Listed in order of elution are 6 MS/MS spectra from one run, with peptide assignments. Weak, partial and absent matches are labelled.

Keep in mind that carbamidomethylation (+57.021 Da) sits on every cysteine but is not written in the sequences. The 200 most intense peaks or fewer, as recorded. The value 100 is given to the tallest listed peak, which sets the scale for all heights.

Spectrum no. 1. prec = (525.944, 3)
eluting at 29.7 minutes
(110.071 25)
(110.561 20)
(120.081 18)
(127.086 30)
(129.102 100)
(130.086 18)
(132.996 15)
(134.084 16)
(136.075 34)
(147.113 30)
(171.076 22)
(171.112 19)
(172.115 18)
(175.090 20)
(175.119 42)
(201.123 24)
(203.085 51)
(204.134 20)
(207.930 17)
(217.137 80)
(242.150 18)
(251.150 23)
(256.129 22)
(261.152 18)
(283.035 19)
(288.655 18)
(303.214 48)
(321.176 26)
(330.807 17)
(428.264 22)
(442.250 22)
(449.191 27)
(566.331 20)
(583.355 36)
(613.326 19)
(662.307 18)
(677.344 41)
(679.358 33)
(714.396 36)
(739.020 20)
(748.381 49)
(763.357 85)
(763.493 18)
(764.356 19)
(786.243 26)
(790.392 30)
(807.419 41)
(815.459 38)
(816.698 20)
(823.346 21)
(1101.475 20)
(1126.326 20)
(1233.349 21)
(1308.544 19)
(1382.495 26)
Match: KGVAINMVTEDDKR
Confidence: 0.90
Peaks accounted for: 175.119 (y1), 303.214 (y2), 662.307 (y5), 763.357 (y6), 583.355 (b6), 714.396 (b7), 566.331 (b6-NH3), 764.356 (y6 13C)

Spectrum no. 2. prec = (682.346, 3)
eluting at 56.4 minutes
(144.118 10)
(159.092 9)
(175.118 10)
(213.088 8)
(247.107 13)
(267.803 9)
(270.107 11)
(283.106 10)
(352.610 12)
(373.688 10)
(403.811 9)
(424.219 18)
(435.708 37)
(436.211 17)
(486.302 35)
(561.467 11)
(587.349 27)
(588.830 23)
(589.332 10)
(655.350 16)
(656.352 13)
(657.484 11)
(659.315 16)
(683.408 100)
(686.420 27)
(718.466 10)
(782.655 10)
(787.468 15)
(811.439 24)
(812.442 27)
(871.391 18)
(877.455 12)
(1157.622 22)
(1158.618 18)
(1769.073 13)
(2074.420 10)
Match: QYEVRPDPDGTTVTPITR
Confidence: 0.90
Peaks accounted for: 175.118 (y1), 486.302 (y4), 587.349 (y5), 686.420 (y6), 787.468 (y7), 1157.622 (y11), 877.455 (y16 2+), 659.315 (b5-NH3), 871.391 (b7-NH3), 435.708 (b7-H2O 2+), 213.088 (internal PD), 270.107 (internal PDG), 436.211 (b7-H2O 2+ 13C), 1158.618 (y11 13C)

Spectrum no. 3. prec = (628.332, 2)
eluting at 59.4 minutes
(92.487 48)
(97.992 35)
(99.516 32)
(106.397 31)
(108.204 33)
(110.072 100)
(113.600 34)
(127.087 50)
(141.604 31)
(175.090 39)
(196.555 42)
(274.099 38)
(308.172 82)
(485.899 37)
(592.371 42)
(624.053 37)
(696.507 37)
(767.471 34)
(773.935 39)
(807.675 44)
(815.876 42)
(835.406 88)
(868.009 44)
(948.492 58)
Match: GLHLNMLNSTR
Confidence: 0.60
Peaks accounted for: 835.406 (y7), 948.492 (y8), 308.172 (b3), 110.072 (immonium H)

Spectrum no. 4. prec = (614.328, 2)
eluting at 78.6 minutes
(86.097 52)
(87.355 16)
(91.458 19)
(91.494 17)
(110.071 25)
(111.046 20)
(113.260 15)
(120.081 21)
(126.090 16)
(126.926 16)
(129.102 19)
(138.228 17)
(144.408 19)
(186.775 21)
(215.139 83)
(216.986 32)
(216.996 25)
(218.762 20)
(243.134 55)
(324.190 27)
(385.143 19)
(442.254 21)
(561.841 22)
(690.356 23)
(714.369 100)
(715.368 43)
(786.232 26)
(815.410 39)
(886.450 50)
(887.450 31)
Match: ELVATPWNAAR
Confidence: 0.90
Peaks accounted for: 714.369 (y6), 815.410 (y7), 886.450 (y8), 243.134 (b2), 324.190 (b3-H2O), 215.139 (a2), 86.097 (immonium L/I), 715.368 (y6 13C), 887.450 (y8 13C)

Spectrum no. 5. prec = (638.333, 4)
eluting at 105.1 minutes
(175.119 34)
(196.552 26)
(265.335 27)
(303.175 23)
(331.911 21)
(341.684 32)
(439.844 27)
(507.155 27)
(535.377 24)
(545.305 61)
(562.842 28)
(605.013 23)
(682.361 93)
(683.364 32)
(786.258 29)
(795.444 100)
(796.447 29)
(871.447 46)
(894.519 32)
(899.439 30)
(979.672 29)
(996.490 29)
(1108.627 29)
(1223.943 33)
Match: LPTMADRPNLPYTDAVIHEIQR
Confidence: 0.90
Peaks accounted for: 175.119 (y1), 303.175 (y2), 545.305 (y4), 682.361 (y5), 341.684 (y5 2+), 795.444 (y6), 894.519 (y7), 996.490 (b9), 683.364 (y5 13C), 796.447 (y6 13C)

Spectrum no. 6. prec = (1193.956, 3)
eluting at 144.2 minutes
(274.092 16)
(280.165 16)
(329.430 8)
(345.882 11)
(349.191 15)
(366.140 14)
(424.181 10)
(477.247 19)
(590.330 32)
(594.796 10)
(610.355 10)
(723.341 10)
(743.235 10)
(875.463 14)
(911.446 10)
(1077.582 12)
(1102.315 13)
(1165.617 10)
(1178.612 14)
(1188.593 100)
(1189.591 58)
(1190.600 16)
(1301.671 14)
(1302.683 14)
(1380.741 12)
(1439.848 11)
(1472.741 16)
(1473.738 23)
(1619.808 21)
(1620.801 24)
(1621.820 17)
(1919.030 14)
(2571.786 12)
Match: LTPNPDKPMIALSIGDPTVFGNLPTDDAVLQAMK
Confidence: 0.90
Peaks accounted for: 349.191 (y3), 477.247 (y4), 590.330 (y5), 875.463 (y8), 1188.593 (y11), 594.796 (y11 2+), 1301.671 (y12), 1472.741 (y14), 1619.808 (y15), 1178.612 (b11), 424.181 (internal PNPD), 1189.591 (y11 13C), 1190.600 (y11 13C2), 1302.683 (y12 13C), 1473.738 (y14 13C), 1620.801 (y15 13C)

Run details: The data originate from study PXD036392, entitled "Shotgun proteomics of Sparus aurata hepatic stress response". Derived from Sparus aurata. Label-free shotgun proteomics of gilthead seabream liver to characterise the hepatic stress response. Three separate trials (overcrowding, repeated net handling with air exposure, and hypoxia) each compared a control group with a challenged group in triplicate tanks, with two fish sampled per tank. The digest was prepared with trypsin. Run on Q Exactive.